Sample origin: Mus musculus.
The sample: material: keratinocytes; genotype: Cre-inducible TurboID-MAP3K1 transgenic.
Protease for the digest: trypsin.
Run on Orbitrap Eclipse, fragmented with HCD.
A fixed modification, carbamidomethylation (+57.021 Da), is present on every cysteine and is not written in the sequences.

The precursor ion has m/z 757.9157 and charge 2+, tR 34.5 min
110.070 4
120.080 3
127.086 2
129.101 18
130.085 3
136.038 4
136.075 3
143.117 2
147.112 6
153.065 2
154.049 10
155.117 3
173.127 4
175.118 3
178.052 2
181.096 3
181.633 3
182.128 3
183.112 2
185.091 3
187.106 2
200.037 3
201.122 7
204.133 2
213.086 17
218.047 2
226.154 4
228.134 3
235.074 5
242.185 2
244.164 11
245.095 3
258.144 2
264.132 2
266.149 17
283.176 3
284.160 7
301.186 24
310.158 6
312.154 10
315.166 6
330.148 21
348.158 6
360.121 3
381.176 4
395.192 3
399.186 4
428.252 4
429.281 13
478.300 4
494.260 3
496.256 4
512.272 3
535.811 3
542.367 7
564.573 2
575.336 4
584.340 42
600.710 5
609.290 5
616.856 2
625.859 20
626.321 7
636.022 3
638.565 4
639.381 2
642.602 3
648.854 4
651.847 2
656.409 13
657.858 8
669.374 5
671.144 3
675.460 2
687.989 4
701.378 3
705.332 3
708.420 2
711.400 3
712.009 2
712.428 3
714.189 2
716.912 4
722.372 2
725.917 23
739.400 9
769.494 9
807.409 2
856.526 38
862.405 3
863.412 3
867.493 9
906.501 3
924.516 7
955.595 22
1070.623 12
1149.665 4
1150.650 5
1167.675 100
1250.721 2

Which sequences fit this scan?
ISM[+15.9949]PDVSLNLKGPK (prob. 99%)

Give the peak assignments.
129.101 y1-H2O | 130.085 y1-NH3 | 147.112 y1 | 173.127 a2 | 183.112 b2-H2O | 185.091 internal-PD-CO | 187.106 internal-VS | 201.122 b2 | 213.086 internal-PD | 226.154 y2-H2O | 228.134 internal-LN | 235.074 internal-SM[+15.9949] | 242.185 internal-LK | 244.164 y2 | 245.095 internal-M[+15.9949]P | 283.176 y3-H2O | 284.160 y3-NH3 | 301.186 y3 | 312.154 internal-PDV | 315.166 internal-SLN | 330.148 b3-H2O | 348.158 b3 | 360.121 internal-M[+15.9949]PD | 399.186 internal-PDVS | 428.252 internal-SLNL | 429.281 y4 | 478.300 y9^2 | 512.272 internal-PDVSL | 535.811 y10^2 | 542.367 y5 | 575.336 y11-H2O^2 | 584.340 y11^2 | 625.859 y12-CH4SO^2 | 639.381 y6-NH3 | 648.854 y12-H2O^2 | 656.409 y6 | 657.858 y12^2 | 669.374 y13-CH4SO^2 | 701.378 y13^2 | 725.917 precursor-CH4SO^2 | 769.494 y7 | 856.526 y8 | 955.595 y9 | 1070.623 y10 | 1149.665 y11-H2O | 1150.650 y11-NH3 | 1167.675 y11

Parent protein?
AHNAK nucleoprotein (Ahnak, E9Q616), residues 1572 to 1585.

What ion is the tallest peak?
m/z 1167.675 is identified as y11, representing the last 11 residues (PDVSLNLKGPK), charge 1+.

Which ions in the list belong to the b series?
b2 and b3.